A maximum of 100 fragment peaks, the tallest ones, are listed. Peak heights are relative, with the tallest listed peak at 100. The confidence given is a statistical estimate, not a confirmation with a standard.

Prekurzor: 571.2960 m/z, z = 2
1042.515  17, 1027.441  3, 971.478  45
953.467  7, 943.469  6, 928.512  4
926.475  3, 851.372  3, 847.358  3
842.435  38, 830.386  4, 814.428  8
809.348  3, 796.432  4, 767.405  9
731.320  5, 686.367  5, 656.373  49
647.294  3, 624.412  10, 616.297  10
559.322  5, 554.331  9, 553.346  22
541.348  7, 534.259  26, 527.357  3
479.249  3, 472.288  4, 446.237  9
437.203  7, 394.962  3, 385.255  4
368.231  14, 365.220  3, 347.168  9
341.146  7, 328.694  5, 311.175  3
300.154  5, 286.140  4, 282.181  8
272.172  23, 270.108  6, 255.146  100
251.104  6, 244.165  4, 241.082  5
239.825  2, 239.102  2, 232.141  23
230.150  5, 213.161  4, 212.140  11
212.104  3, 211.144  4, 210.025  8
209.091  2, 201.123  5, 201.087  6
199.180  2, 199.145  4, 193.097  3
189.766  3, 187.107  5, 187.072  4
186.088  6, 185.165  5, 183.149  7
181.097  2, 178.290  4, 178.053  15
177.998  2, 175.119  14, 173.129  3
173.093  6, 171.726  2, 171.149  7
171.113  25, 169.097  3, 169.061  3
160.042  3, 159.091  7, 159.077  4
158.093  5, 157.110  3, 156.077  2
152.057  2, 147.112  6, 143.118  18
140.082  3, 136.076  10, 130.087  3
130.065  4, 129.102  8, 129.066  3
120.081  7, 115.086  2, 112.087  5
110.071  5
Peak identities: 112.087 (imm(R-NH3)) | 143.118 (a2) | 157.110 (y1-H2O) | 158.093 (y1-NH3) | 171.113 (b2) | 175.119 (y1) | 232.141 (y2) | 300.154 (b3) | 328.694 (y6++) | 347.168 (y3) | 446.237 (y4) | 559.322 (y5) | 656.373 (y6) | 767.405 (y7-H2O) | 842.435 (y8) | 953.467 (y9-H2O) | 971.478 (y9) | 1042.515 (y10)
Interpretation: VAEGT(+27.99)PLVDGR
Match confidence: 0.90
PTMs: formylation on T5; Chemical formula: C48H80N14O18; Calculated mass: 1140.5775 Da; Mass error: -0.0 ppm; Backbone bonds with an ion: 9 of 10; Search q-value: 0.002; Protein match: Delta(14)-sterol reductase LBR (Lbr, Q3U9G9); Protein positions: 291-301; Organism: Mus musculus; Neutral mass: 1140.577 Da

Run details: The sample was prepared from Mus musculus. Conditions of this sample: strain: EGFP-SSC cell line; material: spermatogonial stem cell lysate; treatment: H3K9me2 peptide bait; time: 48 h differentiation co-culture; extract: biotin-streptavidin peptide pull-down, on-bead digest. Protease: trypsin. The instrument used was Orbitrap Fusion Lumos. Peaks come from MaxQuant's processed lists, in which most multiply charged fragments are given as 1+.